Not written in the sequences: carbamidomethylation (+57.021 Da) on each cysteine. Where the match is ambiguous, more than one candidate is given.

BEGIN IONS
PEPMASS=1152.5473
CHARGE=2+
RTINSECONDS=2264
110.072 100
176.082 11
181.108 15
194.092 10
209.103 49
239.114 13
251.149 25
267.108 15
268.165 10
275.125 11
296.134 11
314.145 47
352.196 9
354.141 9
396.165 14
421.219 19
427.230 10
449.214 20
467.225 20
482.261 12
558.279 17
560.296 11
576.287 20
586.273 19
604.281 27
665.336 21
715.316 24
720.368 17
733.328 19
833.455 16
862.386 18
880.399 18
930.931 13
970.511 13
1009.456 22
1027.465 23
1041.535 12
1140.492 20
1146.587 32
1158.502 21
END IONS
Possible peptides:
- ELSHHEFFMPGLVDTHIHAS (confidence 90%)
Molecular formula: C104H150N28O30S
Calculated monoisotopic mass: 2303.0793 Da
Precursor error: +0.3 ppm
Share of listed intensity explained: 81%
Bonds covered: 9 of 19
Precursor neutral mass: 2303.080 Da
Assigned peaks:
| m/z | ion |
|---|---|
| 110.072 | H immonium |
| 181.108 | int(HA-28) |
| 209.103 | int(HA) |
| 239.114 | int(TH) |
| 251.149 | int(HI) |
| 267.108 | int(HE) |
| 268.165 | int(PGL) |
| 275.125 | int(HH) |
| 296.134 | y(3)-18 |
| 314.145 | y(3) |
| 352.196 | int(THI) |
| 354.141 | int(DTH) |
| 427.230 | y(4) |
| 449.214 | b(4)-18 |
| 467.225 | b(4) |
| 482.261 | int(PGLVD) |
| 576.287 | a(5) |
| 586.273 | b(5)-18 |
| 604.281 | b(5) |
| 665.336 | y(6) |
| 715.316 | b(6)-18 |
| 733.328 | b(6) |
| 862.386 | b(7)-18 |
| 880.399 | b(7) |
| 1009.456 | b(8)-18 |
| 1027.465 | b(8) |
| 1140.492 | b(9)-18 |
| 1146.587 | y(11) |
| 1158.502 | b(9) |

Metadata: Species sampled: Homo sapiens. The data were collected using HCD fragmentation.